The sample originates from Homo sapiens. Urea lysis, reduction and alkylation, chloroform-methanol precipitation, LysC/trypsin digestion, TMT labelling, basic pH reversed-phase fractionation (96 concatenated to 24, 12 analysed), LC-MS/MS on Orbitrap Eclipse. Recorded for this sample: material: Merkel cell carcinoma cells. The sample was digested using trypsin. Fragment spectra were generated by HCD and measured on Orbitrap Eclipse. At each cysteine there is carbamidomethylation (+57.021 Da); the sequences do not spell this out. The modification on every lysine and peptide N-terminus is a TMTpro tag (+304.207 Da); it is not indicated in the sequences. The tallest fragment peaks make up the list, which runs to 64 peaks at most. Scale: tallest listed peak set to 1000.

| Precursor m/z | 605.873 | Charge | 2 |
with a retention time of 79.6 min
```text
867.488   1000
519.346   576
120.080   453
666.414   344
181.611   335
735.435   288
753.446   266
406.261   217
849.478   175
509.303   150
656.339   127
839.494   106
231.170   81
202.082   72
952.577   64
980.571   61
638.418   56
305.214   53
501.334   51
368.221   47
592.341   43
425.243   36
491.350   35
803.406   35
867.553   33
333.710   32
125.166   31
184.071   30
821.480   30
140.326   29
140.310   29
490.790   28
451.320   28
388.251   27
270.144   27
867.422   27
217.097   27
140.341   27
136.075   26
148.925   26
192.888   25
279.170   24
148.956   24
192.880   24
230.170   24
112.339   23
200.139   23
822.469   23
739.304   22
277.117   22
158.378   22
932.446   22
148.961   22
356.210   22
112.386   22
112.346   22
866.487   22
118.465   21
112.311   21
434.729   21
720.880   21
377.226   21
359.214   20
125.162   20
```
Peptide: TLFSNIVL [almost certain]
PTMs: only the fixed ones
Chemical formula: C51[13C]7H96N10[15N]2O15
Share of listed intensity explained: 69%
Bonds covered: 6 of 7
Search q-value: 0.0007
Species: Homo sapiens
Cleavage: one end was not made by the enzyme
Order not shown by the fragments: V7-L8
Peak annotations: y2+ 231.17, b1+ 406.26, b2+ 519.35, b3+ 666.41, b4+ 753.45, b5+ 867.49, b6+ 980.57, b2-H2O+ 501.33, b4-H2O+ 735.44, b5-H2O+ 849.48, a2+ 491.35, a3+ 638.42, a5+ 839.49, a6+ 952.58, SN-H2O internal 184.07, SN internal 202.08, imm F 120.08, tag ion 305.21